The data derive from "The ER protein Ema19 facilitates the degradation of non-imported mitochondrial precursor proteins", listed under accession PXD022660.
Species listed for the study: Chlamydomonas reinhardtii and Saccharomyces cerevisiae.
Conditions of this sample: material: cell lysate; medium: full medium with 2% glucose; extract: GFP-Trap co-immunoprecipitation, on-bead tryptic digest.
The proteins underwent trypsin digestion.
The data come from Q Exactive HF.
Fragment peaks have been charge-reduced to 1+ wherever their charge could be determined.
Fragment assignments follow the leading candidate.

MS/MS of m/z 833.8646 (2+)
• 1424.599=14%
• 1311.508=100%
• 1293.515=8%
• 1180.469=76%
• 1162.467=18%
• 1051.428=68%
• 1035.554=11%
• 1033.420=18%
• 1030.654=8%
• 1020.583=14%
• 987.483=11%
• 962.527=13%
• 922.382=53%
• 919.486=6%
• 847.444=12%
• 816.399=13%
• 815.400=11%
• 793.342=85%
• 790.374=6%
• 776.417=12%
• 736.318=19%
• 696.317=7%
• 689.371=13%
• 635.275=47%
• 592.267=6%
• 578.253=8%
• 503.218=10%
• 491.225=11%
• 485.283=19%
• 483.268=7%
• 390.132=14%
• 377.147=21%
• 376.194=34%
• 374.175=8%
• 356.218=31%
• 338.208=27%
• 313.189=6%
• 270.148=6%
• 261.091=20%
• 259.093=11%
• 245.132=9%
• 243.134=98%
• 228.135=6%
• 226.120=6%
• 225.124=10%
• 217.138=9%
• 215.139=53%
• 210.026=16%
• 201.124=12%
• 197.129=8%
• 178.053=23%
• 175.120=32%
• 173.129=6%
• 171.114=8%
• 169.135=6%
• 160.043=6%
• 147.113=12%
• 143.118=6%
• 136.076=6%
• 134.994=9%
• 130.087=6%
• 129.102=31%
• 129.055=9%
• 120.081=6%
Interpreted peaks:
y1	175.120
a2	215.139
int. IM-28	217.138
b2-18	225.124
b2	243.134
int. IM	245.132
int. EE	259.093
int. ME	261.091
b3-18	338.208
b3	356.218
int. IME	374.175
y3	376.194
int. MEE	390.132
y4	491.225
int. IMEE	503.218
y5	578.253
y6	635.275
y7	736.318
y8	793.342
y9	922.382
y10-18	1033.420
y10	1051.428
y11-18	1162.467
y11	1180.469
y12-18	1293.515
y12	1311.508
y13	1424.599
Matches:
  ELIMEEEGTGSDSNR (99%)
Molecular formula: C65H107N19O30S; Precursor mass error: -0.3 ppm; Intensity explained: 70%; Backbone bonds with an ion: 12 of 14; Measured neutral mass: 1665.715 Da; Residues the ladder does not order: E1-L2, S13-N14